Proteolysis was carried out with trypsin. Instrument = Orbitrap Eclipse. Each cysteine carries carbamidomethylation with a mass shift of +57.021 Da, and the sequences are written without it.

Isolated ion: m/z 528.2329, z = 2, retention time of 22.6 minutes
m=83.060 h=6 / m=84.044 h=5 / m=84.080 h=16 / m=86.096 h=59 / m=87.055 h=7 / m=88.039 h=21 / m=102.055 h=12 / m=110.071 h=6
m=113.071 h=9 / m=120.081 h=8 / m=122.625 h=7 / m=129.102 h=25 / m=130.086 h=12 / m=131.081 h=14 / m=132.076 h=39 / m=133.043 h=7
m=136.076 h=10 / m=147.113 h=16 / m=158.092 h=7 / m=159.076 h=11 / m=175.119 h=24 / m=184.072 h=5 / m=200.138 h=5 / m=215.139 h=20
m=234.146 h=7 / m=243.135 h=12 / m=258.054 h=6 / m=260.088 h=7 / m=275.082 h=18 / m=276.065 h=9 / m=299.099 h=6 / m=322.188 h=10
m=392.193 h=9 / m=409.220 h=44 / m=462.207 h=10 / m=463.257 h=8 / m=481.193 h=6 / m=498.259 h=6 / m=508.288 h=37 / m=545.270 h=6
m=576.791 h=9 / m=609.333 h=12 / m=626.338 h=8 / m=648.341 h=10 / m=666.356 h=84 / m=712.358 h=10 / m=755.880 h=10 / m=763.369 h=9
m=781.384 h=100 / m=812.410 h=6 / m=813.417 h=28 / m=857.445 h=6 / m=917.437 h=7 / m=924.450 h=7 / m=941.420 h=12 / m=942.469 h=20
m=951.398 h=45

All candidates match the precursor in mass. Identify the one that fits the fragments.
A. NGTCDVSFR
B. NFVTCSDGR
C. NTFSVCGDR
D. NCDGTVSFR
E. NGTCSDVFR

NCDGTVSFR, listed as D.

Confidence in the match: 99%
Assignments: y7 781.38, y6 666.36, y3 409.22, y4 508.29, y1 175.12, immonium D 88.04, b2 275.08, internal GT-28 131.08, y8 941.42, y5 609.33, internal GT 159.08, y8-18(2+) 462.21, y6-18 648.34, y2 322.19, y7-18 763.37, internal CD 276.07, y3-17 392.19, immonium F 120.08, immonium C(cam) 133.04, a1 87.06, y1-17 158.09, b2-17 258.05